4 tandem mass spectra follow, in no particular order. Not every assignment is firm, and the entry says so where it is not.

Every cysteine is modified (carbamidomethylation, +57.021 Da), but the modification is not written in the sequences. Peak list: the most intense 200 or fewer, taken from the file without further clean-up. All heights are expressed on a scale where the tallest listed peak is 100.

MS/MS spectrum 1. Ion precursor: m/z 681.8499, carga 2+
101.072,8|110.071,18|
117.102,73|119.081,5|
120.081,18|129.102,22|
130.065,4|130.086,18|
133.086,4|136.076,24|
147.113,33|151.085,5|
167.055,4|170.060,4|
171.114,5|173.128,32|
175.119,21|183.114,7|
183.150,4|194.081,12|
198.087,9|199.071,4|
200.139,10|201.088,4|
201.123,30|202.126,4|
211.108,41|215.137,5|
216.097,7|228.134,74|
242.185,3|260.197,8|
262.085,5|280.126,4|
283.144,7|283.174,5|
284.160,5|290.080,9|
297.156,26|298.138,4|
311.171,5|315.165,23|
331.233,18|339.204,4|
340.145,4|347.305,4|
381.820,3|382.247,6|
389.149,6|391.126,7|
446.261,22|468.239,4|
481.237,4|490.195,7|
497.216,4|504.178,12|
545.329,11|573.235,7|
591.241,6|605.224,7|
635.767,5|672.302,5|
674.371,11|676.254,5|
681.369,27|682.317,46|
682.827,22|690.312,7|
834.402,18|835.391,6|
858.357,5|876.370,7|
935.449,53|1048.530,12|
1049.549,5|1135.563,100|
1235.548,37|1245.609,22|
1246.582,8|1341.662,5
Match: VQSLTCEVDALK [very high, 99%]
Chemical formula: C57H99N15O21S
Calculated monoisotopic mass: 1361.6861 Da
Termini: one end was not made by the enzyme
Residues the ladder does not order: V1-Q2
What each peak is:
  101.07 imm(Q)
  129.10 y1-H2O
  130.09 y1-NH3
  147.11 y1
  173.13 int SL-CO
  183.11 int SL-H2O
  198.09 int QS-H2O
  200.14 a2
  201.12 int SL
  202.13 int SL M+1
  211.11 b2-NH3
  215.14 int LT
  216.10 int QS
  228.13 b2
  242.19 y2-H2O
  260.20 y2
  262.09 int TC
  290.08 int CE
  297.16 b3-H2O
  298.14 b3-NH3
  315.17 b3
  331.23 y3
  389.15 int CEV
  391.13 int TCE
  446.26 y4
  490.20 int TCEV
  504.18 int CEVD
  545.33 y5
  672.30 b6-NH3
  674.37 y6
  834.40 y7
  935.45 y8
  1048.53 y9
  1135.56 y10
  1245.61 y11-H2O

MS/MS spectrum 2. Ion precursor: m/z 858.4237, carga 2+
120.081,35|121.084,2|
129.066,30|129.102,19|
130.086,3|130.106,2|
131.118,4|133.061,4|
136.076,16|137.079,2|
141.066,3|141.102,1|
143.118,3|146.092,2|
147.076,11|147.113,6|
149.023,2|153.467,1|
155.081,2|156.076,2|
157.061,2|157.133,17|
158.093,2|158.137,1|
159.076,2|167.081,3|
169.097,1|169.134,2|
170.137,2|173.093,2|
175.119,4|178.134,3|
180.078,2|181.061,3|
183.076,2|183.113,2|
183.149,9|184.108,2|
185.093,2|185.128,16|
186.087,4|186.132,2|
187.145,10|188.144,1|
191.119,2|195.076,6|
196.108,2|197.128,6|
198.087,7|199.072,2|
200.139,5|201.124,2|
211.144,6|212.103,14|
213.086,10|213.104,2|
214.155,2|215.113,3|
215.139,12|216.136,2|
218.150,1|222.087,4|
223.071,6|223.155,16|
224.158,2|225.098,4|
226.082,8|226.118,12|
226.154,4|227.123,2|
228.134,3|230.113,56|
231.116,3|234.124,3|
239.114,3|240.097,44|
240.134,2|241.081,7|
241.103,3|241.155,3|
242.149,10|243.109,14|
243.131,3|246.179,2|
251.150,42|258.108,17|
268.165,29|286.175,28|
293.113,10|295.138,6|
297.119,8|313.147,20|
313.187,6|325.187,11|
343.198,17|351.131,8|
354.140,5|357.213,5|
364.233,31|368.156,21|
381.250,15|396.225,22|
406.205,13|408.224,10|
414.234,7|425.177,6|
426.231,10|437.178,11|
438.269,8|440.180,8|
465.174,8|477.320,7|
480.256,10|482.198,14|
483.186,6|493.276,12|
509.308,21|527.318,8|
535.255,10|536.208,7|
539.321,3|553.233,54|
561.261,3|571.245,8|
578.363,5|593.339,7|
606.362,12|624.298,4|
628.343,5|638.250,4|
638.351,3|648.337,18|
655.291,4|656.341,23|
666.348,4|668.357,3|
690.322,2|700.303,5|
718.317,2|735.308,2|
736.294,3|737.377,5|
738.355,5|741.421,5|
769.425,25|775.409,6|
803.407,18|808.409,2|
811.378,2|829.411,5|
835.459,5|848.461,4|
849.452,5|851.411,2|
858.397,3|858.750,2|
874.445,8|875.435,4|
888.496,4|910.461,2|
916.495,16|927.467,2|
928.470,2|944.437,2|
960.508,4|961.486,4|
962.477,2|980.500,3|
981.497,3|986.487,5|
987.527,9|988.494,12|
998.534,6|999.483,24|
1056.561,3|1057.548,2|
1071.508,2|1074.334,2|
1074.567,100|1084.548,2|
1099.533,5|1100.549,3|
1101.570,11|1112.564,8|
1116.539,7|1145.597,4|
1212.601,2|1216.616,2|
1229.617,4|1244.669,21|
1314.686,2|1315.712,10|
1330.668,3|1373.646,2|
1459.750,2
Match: EQQNAFYEILHLPN [very high, 99%]
Chemical formula: C78H114N20O24
Calculated monoisotopic mass: 1714.8315 Da
Termini: one end was not made by the enzyme
Residues the ladder does not order: E1-Q2, N4-A5, E8-I9
What each peak is:
  120.08 imm(F)
  121.08 imm(F) M+1
  133.06 y1
  136.08 imm(Y)
  137.08 imm(Y) M+1
  212.10 y2-H2O
  213.09 y2-NH3
  213.10 y2-H2O M+1
  230.11 y2
  231.12 y2 M+1
  240.10 b2-H2O
  241.08 b2-NH3
  241.10 b2-H2O M+1
  258.11 b2
  325.19 y3-H2O
  343.20 y3
  364.23 int ILH
  368.16 b3-H2O
  440.18 int FYE
  477.32 int ILHL
  480.26 y4
  482.20 b4-H2O
  483.19 b4-NH3
  493.28 int EILH
  553.23 b5-H2O
  571.25 b5
  593.34 y5
  690.32 a6
  700.30 b6-H2O
  718.32 b6
  835.46 y7
  981.50 y8-NH3
  998.53 y8
  1145.60 y9
  1330.67 y11
  1373.65 b11

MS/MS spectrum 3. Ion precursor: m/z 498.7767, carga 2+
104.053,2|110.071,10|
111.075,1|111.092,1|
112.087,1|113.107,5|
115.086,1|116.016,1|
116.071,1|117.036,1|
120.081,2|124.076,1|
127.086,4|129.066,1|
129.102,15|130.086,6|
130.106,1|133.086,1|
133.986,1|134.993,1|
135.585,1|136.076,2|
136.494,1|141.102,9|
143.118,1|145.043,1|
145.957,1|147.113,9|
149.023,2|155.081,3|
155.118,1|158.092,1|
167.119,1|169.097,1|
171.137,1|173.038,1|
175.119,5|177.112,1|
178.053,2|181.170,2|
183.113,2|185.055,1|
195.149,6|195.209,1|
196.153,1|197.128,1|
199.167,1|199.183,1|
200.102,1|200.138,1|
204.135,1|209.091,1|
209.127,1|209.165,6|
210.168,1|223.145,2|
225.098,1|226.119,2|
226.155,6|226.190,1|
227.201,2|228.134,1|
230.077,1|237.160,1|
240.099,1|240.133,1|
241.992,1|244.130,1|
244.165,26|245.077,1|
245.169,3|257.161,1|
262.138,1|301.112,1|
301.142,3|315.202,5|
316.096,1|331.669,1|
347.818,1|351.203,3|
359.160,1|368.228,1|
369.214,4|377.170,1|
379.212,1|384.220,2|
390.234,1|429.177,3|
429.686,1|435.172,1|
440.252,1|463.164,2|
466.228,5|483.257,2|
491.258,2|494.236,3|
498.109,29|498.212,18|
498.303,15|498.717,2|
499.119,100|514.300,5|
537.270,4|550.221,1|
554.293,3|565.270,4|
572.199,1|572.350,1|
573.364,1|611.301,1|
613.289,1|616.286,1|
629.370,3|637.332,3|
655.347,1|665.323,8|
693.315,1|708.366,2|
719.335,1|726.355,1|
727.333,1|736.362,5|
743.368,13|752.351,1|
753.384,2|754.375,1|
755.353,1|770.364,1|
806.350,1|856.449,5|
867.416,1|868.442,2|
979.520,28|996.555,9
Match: KLNES[-18.0106]QAPK [low, 45%]; alternatively KLNE[-18.0106]SQAPK [low, 40%]
The fragments leave the site open.
What each peak is (first sequence):
  129.10 y1-H2O
  130.09 y1-NH3
  130.11 y1-H2O M+1
  147.11 y1
  226.16 y2-H2O
  244.17 y2
  245.17 y2 M+1
  315.20 y3
  537.27 b5-NH3
  554.29 b5
  665.32 b6-NH3
  736.36 b7-NH3
  753.38 b7
  868.44 y8

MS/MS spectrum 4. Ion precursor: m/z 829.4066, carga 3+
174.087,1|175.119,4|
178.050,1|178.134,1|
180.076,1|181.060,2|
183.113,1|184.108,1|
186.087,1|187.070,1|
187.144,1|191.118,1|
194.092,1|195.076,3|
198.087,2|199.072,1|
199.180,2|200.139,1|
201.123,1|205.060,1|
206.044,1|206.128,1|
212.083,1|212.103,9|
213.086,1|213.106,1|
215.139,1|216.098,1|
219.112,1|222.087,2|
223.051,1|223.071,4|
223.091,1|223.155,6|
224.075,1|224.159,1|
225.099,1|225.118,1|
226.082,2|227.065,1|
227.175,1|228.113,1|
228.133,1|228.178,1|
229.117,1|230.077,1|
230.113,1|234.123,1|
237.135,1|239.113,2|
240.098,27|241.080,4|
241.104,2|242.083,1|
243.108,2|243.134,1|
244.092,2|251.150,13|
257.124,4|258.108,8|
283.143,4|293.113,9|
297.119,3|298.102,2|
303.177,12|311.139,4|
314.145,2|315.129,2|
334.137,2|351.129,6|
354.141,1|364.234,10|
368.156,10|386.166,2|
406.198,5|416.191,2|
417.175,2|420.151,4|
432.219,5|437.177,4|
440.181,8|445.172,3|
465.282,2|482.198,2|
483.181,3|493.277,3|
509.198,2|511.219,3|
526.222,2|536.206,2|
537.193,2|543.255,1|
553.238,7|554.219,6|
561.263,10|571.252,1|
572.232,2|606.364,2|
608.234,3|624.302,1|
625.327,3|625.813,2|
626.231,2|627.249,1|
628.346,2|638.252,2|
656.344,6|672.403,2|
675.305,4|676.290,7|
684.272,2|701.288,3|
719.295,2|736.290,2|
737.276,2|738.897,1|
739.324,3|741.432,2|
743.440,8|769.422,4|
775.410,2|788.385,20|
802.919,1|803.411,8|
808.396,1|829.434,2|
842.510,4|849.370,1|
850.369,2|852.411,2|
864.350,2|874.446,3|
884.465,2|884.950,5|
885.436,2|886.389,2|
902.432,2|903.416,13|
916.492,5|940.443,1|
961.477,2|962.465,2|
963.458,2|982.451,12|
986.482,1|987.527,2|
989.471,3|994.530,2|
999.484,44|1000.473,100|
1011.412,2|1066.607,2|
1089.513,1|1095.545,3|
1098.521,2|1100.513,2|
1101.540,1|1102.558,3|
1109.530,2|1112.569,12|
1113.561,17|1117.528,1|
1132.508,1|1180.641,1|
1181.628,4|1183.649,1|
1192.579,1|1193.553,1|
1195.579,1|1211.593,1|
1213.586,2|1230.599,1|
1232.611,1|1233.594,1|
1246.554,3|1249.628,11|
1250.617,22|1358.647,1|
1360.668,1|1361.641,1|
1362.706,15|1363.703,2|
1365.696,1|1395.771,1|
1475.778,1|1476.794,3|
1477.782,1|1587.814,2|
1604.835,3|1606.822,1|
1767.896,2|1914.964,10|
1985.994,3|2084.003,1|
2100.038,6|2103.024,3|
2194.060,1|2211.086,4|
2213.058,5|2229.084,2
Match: EQQN[+0.9840]AFYEILHLPNLNEEQR [low, 55%]; alternatively EQQNAFYEILHLPNLNEEQR picked at isotope +1 [very low, 25%]; alternatively EQQNAFYEILHLPN[+0.9840]LNEEQR [very low, 15%]
What each peak is (first sequence):
  175.12 y1
  230.11 a2
  240.10 b2-H2O
  241.08 b2-NH3
  242.08 b2-NH3 M+1
  258.11 b2
  303.18 y2
  315.13 int QN[+0.9840]A
  334.14 int N[+0.9840]AF
  364.23 int ILH
  368.16 b3-H2O
  386.17 b3
  406.20 int YEI
  432.22 y3
  440.18 int FYE
  483.18 b4-H2O
  493.28 int EILH
  511.22 int AFYE
  543.26 y4-H2O
  554.22 b5-H2O
  561.26 y4
  572.23 b5
  625.33 y10++
  675.31 y5
  701.29 b6-H2O
  719.30 b6
  788.39 y6
  802.92 y13++
  864.35 b7-H2O
  884.47 y14++
  902.43 y7
  982.45 y8-NH3
  999.48 y8
  1011.41 b8
  1095.55 y9-NH3
  1112.57 y9
  1232.61 y10-NH3
  1249.63 y10
  1362.71 y11
  1363.70 y11 M+1
  1475.78 y12
  1587.81 y13-NH3
  1604.84 y13
  1767.90 y14
  1914.96 y15
  1985.99 y16
  2084.00 y17-NH3
  2211.09 y18-H2O
  2229.08 y18

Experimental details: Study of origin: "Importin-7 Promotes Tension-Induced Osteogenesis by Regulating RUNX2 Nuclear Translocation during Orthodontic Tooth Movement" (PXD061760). Sample: Rattus norvegicus. Digestion of the proteins employed trypsin. Acquired on Q Exactive. Fragment peaks have been charge-reduced to 1+ wherever their charge could be determined.